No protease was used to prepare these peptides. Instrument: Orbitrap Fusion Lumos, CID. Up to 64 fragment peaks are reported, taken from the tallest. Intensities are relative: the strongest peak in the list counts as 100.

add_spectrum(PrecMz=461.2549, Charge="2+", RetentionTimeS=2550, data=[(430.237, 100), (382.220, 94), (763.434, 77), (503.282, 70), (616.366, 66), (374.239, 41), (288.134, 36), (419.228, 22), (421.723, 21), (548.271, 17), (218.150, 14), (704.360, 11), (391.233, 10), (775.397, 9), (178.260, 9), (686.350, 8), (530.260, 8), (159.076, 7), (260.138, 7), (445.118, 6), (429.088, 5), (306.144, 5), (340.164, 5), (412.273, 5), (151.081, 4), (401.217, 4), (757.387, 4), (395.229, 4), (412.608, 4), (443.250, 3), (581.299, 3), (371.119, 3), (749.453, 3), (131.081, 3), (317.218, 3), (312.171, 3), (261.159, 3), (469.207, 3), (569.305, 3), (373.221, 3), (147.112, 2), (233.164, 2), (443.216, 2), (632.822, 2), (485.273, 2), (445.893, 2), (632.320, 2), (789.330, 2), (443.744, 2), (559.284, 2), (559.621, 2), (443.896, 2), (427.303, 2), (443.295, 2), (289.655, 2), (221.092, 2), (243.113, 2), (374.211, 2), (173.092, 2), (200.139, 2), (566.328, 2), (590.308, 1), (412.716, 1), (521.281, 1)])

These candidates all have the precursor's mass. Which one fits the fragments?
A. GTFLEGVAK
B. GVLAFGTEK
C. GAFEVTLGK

A
For the b and y ions, the match counts are 14 for A, 3 for B and 3 for C.

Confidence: 0.99
Fragment matches: 131.081 (a2); 147.112 (y1); 159.076 (b2); 200.139 (y2-H2O); 218.150 (y2); 233.164 (FL-CO internal); 261.159 (FL internal); 288.134 (b3-H2O); 306.144 (b3); 317.218 (y3); 374.239 (y4); 382.220 (y7²⁺); 391.233 (a4); 401.217 (b4-H2O); 419.228 (b4); 485.273 (y5-H2O); 503.282 (y5); 530.260 (b5-H2O); 548.271 (b5); 616.366 (y6); 686.350 (b7-H2O); 704.360 (b7); 757.387 (b8-H2O); 763.434 (y7); 775.397 (b8)